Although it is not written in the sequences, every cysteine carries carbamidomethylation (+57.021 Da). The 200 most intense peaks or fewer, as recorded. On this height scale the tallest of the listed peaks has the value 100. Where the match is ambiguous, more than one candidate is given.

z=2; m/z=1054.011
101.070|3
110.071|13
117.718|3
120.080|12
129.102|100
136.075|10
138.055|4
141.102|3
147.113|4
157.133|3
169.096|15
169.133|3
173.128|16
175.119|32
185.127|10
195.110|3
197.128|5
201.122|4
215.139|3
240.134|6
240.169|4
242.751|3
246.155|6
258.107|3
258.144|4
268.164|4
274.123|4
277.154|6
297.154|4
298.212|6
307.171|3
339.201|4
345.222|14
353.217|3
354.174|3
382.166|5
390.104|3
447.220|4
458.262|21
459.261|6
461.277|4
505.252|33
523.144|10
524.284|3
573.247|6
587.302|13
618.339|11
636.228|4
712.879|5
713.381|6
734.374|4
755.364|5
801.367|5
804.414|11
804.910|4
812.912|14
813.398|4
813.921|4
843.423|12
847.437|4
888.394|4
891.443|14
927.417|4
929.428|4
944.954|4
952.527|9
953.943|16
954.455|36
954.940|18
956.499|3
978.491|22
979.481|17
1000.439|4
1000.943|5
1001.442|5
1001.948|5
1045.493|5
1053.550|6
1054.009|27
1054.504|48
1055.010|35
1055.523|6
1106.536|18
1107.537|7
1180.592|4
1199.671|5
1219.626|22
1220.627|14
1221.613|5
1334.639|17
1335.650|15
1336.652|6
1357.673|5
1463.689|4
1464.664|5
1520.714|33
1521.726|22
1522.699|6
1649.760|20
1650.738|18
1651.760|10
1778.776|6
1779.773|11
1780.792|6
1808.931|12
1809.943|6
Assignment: SIKEEGEDLQSCLICVAR
Estimated probability: 0.99
Modified residues: only the fixed ones
Monoisotopic mass: 2106.0085 Da
Protein's organism: Homo sapiens
Order taken from the database: S1-I2, C12-L13
What each peak is: 101.070 immonium Q, 173.128 a2, 175.119 y1, 201.122 b2, 246.155 y2, 345.222 y3, 458.262 b4, 459.261 b4 isotope, 505.252 y4, 587.302 b5, 618.339 y5, 755.364 b7-H2O, 888.394 b8, 891.443 y7, 944.954 y16-H2O^2+, 953.943 y16^2+, 978.491 y8, 1045.493 precursor-NH3^2+, 1054.009 precursor^2+, 1054.504 precursor^2+ isotope, 1055.010 precursor^2+ 2nd isotope, 1106.536 y9, 1107.537 y9 isotope, 1219.626 y10, 1220.627 y10 isotope, 1334.639 y11, 1335.650 y11 isotope, 1336.652 y11 2nd isotope, 1463.689 y12, 1520.714 y13, 1521.726 y13 isotope, 1649.760 y14, 1778.776 y15, 1779.773 y15 isotope

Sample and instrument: The analysed material came from Homo sapiens. Fragmentation: HCD.